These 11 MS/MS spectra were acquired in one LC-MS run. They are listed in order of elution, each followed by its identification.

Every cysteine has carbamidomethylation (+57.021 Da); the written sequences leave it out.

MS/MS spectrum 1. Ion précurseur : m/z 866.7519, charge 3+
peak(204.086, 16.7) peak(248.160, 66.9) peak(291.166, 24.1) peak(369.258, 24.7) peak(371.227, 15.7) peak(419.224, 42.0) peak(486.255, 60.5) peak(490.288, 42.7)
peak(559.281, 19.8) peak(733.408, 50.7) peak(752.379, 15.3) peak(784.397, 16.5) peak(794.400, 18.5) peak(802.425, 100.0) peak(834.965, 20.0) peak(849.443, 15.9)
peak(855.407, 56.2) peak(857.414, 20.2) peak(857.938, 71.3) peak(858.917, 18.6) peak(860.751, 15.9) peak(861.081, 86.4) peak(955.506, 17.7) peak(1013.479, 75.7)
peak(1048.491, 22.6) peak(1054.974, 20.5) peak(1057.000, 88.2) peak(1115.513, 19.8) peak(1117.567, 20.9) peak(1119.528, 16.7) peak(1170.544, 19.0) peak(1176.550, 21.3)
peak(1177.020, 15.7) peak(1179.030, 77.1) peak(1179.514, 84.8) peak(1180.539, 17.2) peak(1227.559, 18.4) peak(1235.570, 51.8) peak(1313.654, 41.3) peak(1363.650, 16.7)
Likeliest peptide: KIEDSPNNQNSNSSNHVKDEITK
Conf.: strong, 90%
Backbone bonds with an ion: 9 of 22 | Precursor neutral mass: 2597.234 Da
Fragment ions: 248.160 = y2; 371.227 = b3; 486.255 = b4; 490.288 = y4; 733.408 = y6; 860.751 = precursor-18(3+); 861.081 = precursor-17(3+); 1013.479 = y18(2+); 1048.491 = y19-17(2+); 1054.974 = b19(2+); 1057.000 = y19(2+); 1179.030 = y21(2+); 1227.559 = b11; 1235.570 = y22(2+)

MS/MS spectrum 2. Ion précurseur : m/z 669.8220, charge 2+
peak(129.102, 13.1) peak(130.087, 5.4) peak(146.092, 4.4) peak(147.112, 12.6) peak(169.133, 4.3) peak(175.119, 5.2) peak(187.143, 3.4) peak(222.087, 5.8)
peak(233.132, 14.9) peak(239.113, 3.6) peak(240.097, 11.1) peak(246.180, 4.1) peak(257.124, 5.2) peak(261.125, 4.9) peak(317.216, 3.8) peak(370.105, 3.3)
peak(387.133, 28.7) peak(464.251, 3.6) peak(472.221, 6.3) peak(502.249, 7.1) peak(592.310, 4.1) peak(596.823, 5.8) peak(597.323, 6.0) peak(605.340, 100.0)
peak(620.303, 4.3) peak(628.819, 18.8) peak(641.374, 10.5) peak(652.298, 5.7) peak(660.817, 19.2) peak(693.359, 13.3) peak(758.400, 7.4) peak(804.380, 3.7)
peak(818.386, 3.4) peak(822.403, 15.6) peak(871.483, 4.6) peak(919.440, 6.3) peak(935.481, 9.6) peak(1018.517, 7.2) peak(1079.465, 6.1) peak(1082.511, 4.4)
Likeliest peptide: QQM(ox)IETQM(ox)AVK
Conf.: very strong, 99%
Backbone bonds with an ion: 9 of 10 | Precursor neutral mass: 1337.629 Da
Fragment ions: 129.102 = y1-18; 130.087 = y1-17; 147.112 = y1; 239.113 = b2-18; 240.097 = b2-17; 246.180 = y2; 257.124 = b2; 317.216 = y3; 387.133 = b3-17; 464.251 = y4; 592.310 = y5; 660.817 = precursor-18(2+); 693.359 = y6; 758.400 = y7-64; 804.380 = y7-18; 822.403 = y7; 871.483 = y8-64; 935.481 = y8; 1018.517 = y9-64; 1082.511 = y9

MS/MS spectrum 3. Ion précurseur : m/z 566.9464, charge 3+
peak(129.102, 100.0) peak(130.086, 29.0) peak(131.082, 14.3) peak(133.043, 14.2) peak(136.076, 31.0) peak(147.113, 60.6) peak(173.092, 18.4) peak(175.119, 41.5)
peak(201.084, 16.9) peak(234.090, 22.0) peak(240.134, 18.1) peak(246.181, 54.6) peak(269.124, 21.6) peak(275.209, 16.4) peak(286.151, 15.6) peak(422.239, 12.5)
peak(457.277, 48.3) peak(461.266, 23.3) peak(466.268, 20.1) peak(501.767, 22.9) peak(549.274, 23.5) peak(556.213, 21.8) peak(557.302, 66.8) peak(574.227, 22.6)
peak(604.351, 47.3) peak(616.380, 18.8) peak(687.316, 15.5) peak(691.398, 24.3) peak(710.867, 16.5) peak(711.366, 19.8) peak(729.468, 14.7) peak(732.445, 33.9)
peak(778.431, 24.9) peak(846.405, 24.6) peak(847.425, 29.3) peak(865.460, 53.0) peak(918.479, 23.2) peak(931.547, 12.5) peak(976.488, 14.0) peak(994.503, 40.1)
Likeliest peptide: CTQTTIESSSSLEKK
Conf.: strong, 90%
Backbone bonds with an ion: 6 of 14 | Precursor neutral mass: 1697.817 Da
Fragment ions: 129.102 = y1-18; 130.086 = y1-17; 133.043 = a1; 147.113 = y1; 234.090 = a2; 275.209 = y2; 574.227 = b5-18; 687.316 = b6-18; 691.398 = y6; 710.867 = y13-17(2+); 711.366 = y13-17(2+) iso1; 778.431 = y7; 865.460 = y8; 976.488 = y9-18; 994.503 = y9

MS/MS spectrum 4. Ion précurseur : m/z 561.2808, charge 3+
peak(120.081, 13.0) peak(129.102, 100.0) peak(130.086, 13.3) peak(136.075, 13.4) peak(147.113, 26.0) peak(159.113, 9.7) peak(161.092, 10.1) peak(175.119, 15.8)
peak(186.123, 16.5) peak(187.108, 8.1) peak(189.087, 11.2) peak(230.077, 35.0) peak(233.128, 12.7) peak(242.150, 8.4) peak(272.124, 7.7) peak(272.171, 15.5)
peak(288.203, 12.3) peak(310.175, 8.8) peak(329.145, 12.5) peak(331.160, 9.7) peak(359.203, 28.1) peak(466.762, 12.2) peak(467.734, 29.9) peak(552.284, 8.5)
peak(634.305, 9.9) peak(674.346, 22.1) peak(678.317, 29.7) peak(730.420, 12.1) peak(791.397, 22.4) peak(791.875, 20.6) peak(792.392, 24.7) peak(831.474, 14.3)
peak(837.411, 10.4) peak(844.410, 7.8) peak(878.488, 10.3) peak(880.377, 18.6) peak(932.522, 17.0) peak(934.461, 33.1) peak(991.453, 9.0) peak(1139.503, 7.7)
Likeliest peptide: VSEVKECYNQAVQK
Conf.: strong, 90%
Backbone bonds with an ion: 5 of 13 | Precursor neutral mass: 1680.821 Da
Fragment ions: 129.102 = y1-18; 130.086 = y1-17; 136.075 = imm Y; 147.113 = y1; 159.113 = a2; 187.108 = b2; 634.305 = y10(2+); 791.875 = y13(2+); 1139.503 = y9
Apparently also in the isolation window: GKPYSLDPSR (2+), giving 175.119 = y1; 186.123 = b2; 359.203 = y3; 674.346 = y6; 837.411 = y7; 934.461 = y8

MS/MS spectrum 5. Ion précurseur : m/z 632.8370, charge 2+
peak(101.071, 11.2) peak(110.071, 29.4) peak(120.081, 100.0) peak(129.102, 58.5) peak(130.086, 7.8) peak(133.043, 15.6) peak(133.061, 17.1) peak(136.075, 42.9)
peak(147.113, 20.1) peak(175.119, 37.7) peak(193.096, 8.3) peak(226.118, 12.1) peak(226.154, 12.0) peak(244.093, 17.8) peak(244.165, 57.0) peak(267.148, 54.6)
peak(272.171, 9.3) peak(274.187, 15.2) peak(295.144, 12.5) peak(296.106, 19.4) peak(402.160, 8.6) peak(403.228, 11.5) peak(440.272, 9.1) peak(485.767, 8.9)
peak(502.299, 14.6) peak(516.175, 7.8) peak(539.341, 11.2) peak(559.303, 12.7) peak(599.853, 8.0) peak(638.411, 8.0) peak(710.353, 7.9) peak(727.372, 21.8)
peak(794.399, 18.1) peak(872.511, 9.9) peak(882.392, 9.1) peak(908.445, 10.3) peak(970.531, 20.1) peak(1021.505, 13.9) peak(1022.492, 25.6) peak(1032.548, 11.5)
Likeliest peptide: FFGNDVNKVPK
Conf.: strong, 90%
Backbone bonds with an ion: 4 of 10 | Precursor neutral mass: 1263.659 Da
Fragment ions: 120.081 = imm F; 129.102 = y1-18; 130.086 = y1-17; 147.113 = y1; 226.154 = y2-18; 244.165 = y2; 267.148 = a2; 295.144 = b2; 485.767 = y9(2+); 559.303 = y10(2+); 970.531 = y9; 1021.505 = b9
Apparently also in the isolation window: DQNNYEVEVR (2+), giving 175.119 = y1; 244.093 = b2; 274.187 = y2; 403.228 = y3; 502.299 = y4; 794.399 = y6; 908.445 = y7; 1022.492 = y8

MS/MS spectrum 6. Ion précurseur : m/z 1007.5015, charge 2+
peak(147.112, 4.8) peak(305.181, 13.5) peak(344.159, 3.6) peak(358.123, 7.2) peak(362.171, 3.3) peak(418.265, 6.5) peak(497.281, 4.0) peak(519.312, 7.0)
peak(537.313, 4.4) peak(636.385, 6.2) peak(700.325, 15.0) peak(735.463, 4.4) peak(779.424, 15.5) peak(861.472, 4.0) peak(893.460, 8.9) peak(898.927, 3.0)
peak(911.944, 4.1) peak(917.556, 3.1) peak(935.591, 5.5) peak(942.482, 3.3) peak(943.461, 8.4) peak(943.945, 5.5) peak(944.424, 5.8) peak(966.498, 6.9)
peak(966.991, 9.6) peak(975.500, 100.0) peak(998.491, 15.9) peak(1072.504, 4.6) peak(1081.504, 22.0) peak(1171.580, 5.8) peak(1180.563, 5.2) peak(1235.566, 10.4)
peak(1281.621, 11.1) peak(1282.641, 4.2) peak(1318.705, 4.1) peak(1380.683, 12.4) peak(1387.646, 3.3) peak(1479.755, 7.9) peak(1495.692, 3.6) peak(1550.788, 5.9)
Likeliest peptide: (ac)-ADEVSRPM(ox)KYPYTLSAK
Conf.: very strong, 99%
Backbone bonds with an ion: 10 of 16 | Precursor neutral mass: 2012.988 Da
Fragment ions: 147.112 = y1; 305.181 = y3; 344.159 = internal PYT-18; 358.123 = b3; 362.171 = internal PYT; 418.265 = y4; 519.312 = y5; 700.325 = b6; 779.424 = y7; 893.460 = y15(2+); 898.927 = b15(2+); 942.482 = y8; 975.500 = precursor-64(2+); 998.491 = precursor-18(2+); 1072.504 = b9; 1235.566 = b10; 1495.692 = b12

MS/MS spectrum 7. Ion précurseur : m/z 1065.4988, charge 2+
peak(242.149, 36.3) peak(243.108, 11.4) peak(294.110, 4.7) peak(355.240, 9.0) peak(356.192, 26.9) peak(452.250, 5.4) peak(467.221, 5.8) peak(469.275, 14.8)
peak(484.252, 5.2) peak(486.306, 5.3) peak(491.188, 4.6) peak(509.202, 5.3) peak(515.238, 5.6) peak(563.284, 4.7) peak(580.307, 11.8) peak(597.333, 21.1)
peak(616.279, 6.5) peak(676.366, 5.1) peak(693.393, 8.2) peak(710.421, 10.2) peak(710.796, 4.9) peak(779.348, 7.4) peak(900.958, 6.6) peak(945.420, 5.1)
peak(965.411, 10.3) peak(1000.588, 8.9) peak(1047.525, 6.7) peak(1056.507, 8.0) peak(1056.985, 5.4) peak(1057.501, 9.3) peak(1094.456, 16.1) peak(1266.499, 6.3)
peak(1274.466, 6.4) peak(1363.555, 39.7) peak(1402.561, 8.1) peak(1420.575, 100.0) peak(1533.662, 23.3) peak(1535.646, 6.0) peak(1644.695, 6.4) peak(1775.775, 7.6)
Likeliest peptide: LQINQIGPGDEGEYTCHAK
Conf.: very strong, 99%
Backbone bonds with an ion: 12 of 18 | Precursor neutral mass: 2128.983 Da
Fragment ions: 242.149 = b2; 243.108 = internal NQ; 356.192 = internal QIN; 452.250 = b4-17; 469.275 = b4; 484.252 = internal QINQ; 515.238 = y4; 580.307 = b5-17; 597.333 = b5; 616.279 = y5; 693.393 = b6-17; 710.421 = b6; 710.796 = y13(2+); 779.348 = y6; 965.411 = y8; 1056.985 = precursor-17(2+); 1094.456 = y9; 1266.499 = y11; 1363.555 = y12; 1402.561 = y13-18; 1420.575 = y13; 1533.662 = y14; 1644.695 = y15-17; 1775.775 = b16

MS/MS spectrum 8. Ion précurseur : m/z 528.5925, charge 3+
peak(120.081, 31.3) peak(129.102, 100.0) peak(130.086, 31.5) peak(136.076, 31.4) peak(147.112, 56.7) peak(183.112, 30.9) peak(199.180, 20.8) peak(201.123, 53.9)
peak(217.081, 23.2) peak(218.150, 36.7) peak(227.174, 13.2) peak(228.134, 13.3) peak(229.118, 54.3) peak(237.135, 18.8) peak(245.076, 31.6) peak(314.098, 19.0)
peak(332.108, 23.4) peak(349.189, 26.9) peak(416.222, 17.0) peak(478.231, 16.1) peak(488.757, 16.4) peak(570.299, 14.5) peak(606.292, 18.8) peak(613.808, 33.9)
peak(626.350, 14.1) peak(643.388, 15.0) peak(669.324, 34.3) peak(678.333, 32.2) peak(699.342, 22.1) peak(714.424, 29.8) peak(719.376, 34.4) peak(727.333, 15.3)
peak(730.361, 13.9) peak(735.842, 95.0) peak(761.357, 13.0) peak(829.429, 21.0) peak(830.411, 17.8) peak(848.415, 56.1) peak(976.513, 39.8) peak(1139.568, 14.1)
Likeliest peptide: IDESYKELQEMAK
Conf.: very strong, 99%
Backbone bonds with an ion: 12 of 12 | Precursor neutral mass: 1582.756 Da
Fragment ions: 129.102 = y1-18; 130.086 = y1-17; 136.076 = imm Y; 147.112 = y1; 201.123 = a2; 217.081 = internal ES; 218.150 = y2; 229.118 = b2; 245.076 = internal DE; 314.098 = internal DES-18; 332.108 = internal DES; 349.189 = y3; 478.231 = y4; 488.757 = y8(2+); 570.299 = y9(2+); 606.292 = y5; 613.808 = y10(2+); 669.324 = y11-18(2+); 678.333 = y11(2+); 719.376 = y6; 727.333 = y12-17(2+); 735.842 = y12(2+); 830.411 = y7-18; 848.415 = y7; 976.513 = y8; 1139.568 = y9

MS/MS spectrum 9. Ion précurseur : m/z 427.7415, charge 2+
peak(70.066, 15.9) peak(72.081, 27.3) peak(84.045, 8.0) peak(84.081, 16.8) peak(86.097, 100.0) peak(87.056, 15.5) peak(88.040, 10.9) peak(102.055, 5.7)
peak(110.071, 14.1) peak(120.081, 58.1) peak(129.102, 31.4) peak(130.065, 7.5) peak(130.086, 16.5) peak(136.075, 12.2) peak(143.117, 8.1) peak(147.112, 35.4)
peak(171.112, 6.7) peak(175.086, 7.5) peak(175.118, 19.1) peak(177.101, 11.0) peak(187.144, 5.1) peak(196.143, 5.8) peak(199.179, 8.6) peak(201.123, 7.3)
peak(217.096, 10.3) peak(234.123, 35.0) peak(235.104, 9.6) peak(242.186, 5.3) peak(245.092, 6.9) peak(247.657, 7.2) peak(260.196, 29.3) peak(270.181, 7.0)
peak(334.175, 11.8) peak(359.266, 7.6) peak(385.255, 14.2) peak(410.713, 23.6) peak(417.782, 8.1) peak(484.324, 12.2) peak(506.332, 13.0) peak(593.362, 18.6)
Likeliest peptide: NFSFVLK
Conf.: very strong, 99%
Backbone bonds with an ion: 5 of 6 | Precursor neutral mass: 853.468 Da
Fragment ions: 72.081 = imm V; 84.081 = imm K-17; 86.097 = imm L/I; 87.056 = a1; 120.081 = imm F; 129.102 = y1-18; 130.086 = y1-17; 147.112 = y1; 234.123 = a2; 242.186 = y2-18; 245.092 = b2-17; 260.196 = y2; 334.175 = internal SFV; 359.266 = y3; 506.332 = y4; 593.362 = y5

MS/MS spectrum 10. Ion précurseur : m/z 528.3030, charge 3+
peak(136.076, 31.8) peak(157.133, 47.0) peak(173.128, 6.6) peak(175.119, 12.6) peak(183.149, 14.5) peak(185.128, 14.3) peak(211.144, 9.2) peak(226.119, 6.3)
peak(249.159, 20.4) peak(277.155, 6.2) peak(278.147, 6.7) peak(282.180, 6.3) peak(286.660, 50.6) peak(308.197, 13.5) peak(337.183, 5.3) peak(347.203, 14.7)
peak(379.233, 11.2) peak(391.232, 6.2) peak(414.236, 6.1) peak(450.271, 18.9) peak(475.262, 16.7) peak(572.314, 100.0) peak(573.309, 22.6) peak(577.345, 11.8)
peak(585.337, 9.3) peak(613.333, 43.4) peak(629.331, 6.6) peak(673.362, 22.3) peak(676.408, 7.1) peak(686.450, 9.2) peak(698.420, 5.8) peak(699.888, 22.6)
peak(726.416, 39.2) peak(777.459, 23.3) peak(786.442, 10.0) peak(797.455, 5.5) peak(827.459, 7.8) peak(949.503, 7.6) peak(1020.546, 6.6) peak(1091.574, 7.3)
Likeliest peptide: AIPPLAAYLTPQATR
Conf.: very strong, 99%
Backbone bonds with an ion: 12 of 14 | Precursor neutral mass: 1581.887 Da
Fragment ions: 136.076 = imm Y; 157.133 = a2; 175.119 = y1; 183.149 = internal IP-28; 185.128 = b2; 211.144 = internal IP; 226.119 = internal PQ; 249.159 = internal YL-28; 277.155 = internal YL; 278.147 = y5-17(2+); 282.180 = b3; 286.660 = y5(2+); 308.197 = internal IPP; 337.183 = y6(2+); 347.203 = y3; 379.233 = b4; 450.271 = internal PPLAA; 475.262 = y4; 572.314 = y5; 613.333 = internal PPLAAY; 673.362 = y6; 699.888 = y13(2+); 786.442 = y7; 797.455 = b8; 949.503 = y8; 1020.546 = y9; 1091.574 = y10

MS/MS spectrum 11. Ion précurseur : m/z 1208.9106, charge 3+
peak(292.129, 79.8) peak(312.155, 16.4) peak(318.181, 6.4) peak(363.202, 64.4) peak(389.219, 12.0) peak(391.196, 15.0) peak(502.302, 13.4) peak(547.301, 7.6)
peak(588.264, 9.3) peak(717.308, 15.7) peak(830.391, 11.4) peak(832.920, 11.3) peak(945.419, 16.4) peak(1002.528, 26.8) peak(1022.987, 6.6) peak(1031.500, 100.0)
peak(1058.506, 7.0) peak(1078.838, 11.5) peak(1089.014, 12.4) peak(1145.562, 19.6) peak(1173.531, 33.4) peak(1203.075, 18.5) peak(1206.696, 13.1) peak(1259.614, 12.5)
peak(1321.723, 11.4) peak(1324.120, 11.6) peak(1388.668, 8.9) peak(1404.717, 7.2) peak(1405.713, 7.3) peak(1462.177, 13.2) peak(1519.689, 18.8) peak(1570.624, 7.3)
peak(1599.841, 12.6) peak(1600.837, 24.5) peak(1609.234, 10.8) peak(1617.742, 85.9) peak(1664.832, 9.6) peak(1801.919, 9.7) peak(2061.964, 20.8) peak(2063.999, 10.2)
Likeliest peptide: YAGVPVDFEEIDIDPNADNNDDLNYAITSIRR
Conf.: strong, 90%
Backbone bonds with an ion: 15 of 31 | Precursor neutral mass: 3623.710 Da
Fragment ions: 292.129 = b3; 312.155 = internal PVD; 363.202 = a4; 391.196 = b4; 547.301 = y9(2+); 588.264 = internal PVDFE; 717.308 = internal PVDFEE; 832.920 = y14(2+); 1022.987 = y18-17(2+); 1031.500 = y18(2+); 1089.014 = y19(2+); 1145.562 = y20(2+); 1203.075 = y21(2+); 1206.696 = y10; 1259.614 = y22(2+); 1321.723 = y11; 1324.120 = y23(2+); 1388.668 = y24(2+); 1462.177 = y25(2+); 1519.689 = y26(2+); 1609.234 = y28-17(2+); 1617.742 = y28(2+); 1664.832 = y14; 2061.964 = y18
Apparently also in the isolation window: AFVAIISNPVNSTVPIASEVMQK (2+), giving 318.181 = b3; 389.219 = b4; 502.302 = b5; 1002.528 = y9; 1599.841 = y15

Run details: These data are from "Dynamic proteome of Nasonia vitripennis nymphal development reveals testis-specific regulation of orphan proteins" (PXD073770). Sample source (organism): Nasonia vitripennis. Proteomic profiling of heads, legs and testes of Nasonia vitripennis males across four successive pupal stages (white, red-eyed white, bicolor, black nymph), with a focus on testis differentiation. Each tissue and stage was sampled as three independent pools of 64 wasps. The proteins had been digested by trypsin. MS instrument: Q Exactive HF.